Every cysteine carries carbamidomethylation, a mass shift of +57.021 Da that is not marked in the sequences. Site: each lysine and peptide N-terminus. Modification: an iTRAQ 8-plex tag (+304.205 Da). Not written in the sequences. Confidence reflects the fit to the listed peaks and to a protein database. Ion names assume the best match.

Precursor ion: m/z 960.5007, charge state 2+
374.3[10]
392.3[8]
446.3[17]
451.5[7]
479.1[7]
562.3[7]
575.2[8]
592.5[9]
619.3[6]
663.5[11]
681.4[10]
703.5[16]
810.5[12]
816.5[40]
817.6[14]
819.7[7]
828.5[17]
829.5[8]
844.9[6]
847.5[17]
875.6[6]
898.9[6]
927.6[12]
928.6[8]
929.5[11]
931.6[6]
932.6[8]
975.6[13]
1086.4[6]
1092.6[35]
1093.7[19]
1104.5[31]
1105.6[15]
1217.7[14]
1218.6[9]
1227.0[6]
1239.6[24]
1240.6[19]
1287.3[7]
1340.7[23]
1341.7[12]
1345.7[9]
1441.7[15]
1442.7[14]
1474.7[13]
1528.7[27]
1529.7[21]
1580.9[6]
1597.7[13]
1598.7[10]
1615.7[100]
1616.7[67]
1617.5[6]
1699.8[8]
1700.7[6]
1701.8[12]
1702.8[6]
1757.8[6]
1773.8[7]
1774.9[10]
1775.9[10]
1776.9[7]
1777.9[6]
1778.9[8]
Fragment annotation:
446.3 → y4
703.5 → y6
816.5 → y7
1092.6 → y9
1239.6 → y10
1340.7 → y11
1441.7 → y12
1528.7 → y13
392.3 → b1
681.4 → b4
828.5 → b5
975.6 → b6
1104.5 → b7
1217.7 → b8
1345.7 → b9
1474.7 → b10
562.3 → b3-H2O
663.5 → b4-H2O
810.5 → b5-H2O
1086.4 → b7-H2O
451.5 → a2
817.6 → y7 isotope
829.5 → b5 isotope
1093.7 → y9 isotope
1105.6 → b7 isotope
1218.6 → b8 isotope
1240.6 → y10 isotope
1341.7 → y11 isotope
1442.7 → y12 isotope
1529.7 → y13 isotope
Candidate peptides:
  SSTTFFELQESIAR (confidence 99%)
Formula: C78[13C]7H134N21[15N]O28 | Calculated monoisotopic mass: 1918.9943 Da | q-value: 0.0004 | Precursor neutral mass: 1918.987 Da | Residues whose order the peaks leave open: S11-R14

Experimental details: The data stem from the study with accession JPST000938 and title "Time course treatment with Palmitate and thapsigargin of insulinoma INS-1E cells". The sample was obtained from Rattus rattus. Sample conditions: material: INS-1E insulinoma cells; strain: INS-1E. Digest: trypsin. Instrument: LTQ Orbitrap Velos; fragmentation: CID. Fragment m/z values are accurate only to about 0.5.